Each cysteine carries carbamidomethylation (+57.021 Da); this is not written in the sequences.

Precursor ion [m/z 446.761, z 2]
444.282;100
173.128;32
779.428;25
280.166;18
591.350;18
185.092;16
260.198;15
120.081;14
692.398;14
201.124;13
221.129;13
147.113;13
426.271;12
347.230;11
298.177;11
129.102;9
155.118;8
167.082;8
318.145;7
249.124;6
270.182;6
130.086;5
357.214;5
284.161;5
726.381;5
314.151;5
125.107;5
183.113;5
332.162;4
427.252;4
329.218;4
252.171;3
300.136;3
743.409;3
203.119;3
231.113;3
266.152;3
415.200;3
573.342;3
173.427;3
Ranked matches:
1. LSTFPSIK [0.99]
Cleavages seen: 7 of 7; Protein: SH3b domain-containing protein (HMPREF0397_0745, D5RC10); Order taken from the database: none
Annotated peaks:
147.113 y1 +K
260.198 y2 +I
347.230 y3 +S
444.282 y4 +P
591.350 y5 +F
692.398 y6 +T
779.428 y7 +S
201.124 b2 +LS
129.102 y1-H2O
130.086 y1-NH3
329.218 y3-H2O
426.271 y4-H2O
427.252 y4-NH3
573.342 y5-H2O
183.113 b2-H2O
284.161 b3-H2O
173.128 a2
167.082 internal-PS-H2O
185.092 internal-PS
221.129 internal-TF-CO
231.113 internal-TF-H2O
249.124 internal-TF
280.166 internal-PSI-H2O
298.177 internal-PSI
314.151 internal-FPS-H2O
332.162 internal-FPS
120.081 F immonium

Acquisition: Organism(s): Fusobacterium nucleatum subsp. nucleatum ATCC 23726. Proteins alkylated, acetone precipitated and trypsin digested; peptides desalted and analysed by nano LC-MS/MS on an Orbitrap Fusion with PicoView ion source. Recorded for this sample: strain: ATCC 23726. Proteolysis was carried out with trypsin. The fragmentation method was HCD, and the measurements were made on Orbitrap Fusion.